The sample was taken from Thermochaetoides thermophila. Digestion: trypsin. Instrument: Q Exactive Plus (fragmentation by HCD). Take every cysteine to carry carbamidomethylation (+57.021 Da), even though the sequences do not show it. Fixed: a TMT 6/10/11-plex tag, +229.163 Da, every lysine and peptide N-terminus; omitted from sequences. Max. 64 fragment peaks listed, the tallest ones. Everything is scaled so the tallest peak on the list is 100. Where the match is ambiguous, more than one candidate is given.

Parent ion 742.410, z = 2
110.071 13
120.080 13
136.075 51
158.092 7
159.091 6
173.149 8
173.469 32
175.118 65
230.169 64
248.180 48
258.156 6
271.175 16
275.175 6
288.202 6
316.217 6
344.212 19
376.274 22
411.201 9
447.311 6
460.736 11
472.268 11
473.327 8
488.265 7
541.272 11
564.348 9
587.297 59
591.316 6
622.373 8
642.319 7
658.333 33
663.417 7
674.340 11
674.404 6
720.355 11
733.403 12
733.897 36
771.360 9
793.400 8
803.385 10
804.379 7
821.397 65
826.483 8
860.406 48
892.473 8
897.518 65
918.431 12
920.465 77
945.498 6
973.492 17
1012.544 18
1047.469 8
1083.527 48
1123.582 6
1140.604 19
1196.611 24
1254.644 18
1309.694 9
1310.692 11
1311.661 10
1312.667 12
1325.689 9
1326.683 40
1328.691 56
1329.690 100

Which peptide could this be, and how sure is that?
* NQDAYVYLLR | 99%

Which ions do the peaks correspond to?
136.075 -> immonium Y; 158.092 -> y1-NH3; 175.118 -> y1; 230.169 -> cleaved tag; 271.175 -> y2-NH3; 288.202 -> y2; 316.217 -> a1; 344.212 -> b1; 472.268 -> b2; 564.348 -> y4; 587.297 -> b3; 658.333 -> b4; 663.417 -> y5; 733.403 -> precursor-H2O++; 733.897 -> precursor-NH3++; 793.400 -> a5; 803.385 -> b5-H2O; 821.397 -> b5; 826.483 -> y6; 892.473 -> a6; 897.518 -> y7; 920.465 -> b6; 1012.544 -> y8; 1083.527 -> b7; 1123.582 -> y9-NH3; 1140.604 -> y9; 1196.611 -> b8; 1309.694 -> b9; 1310.692 -> b9 isotope

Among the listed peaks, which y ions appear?
y1, y2, y4, y5, y6, y7, y8 and y9.

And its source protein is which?
Protein arginine N-methyltransferase (CTHT_0005770, G0RY83, Chaetomium thermophilum), residues 484 to 493.